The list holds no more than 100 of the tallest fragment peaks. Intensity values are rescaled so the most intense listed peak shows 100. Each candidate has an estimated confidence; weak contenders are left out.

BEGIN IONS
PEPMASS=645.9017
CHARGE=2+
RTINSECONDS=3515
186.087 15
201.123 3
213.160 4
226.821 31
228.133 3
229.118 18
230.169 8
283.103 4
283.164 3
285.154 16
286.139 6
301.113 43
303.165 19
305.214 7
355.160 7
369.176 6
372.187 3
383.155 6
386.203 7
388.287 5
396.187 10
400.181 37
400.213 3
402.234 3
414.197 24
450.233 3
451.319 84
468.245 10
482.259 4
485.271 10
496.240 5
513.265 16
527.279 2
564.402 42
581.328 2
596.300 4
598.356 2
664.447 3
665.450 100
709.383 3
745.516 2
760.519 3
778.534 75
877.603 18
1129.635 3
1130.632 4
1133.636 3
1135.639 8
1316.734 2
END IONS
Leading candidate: (ac)-TQQITLIK(tmtpro)
Posterior probability: 95%
PTMs: acetylation on the N-terminus and a TMTpro tag on K8
Calculated mass: 1289.7879 Da
Mass error: +0.7 ppm
Explained intensity: 42%
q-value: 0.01
Observed mass: 1289.789 Da
Residues whose order the peaks leave open: T1-Q3, T5-L6
Assigned peaks:
y1: 451.32
y4: 778.53
y2: 564.40
b3: 400.18
b4: 513.27
a4: 485.27
tag ion: 305.21
b3-NH3: 383.16
b4-NH3: 496.24
b5-H2O: 596.30
a3: 372.19
b6-H2O: 709.38
y4-H2O: 760.52

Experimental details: Proteolysis was carried out with trypsin. Acquisition was done on Orbitrap Fusion Lumos.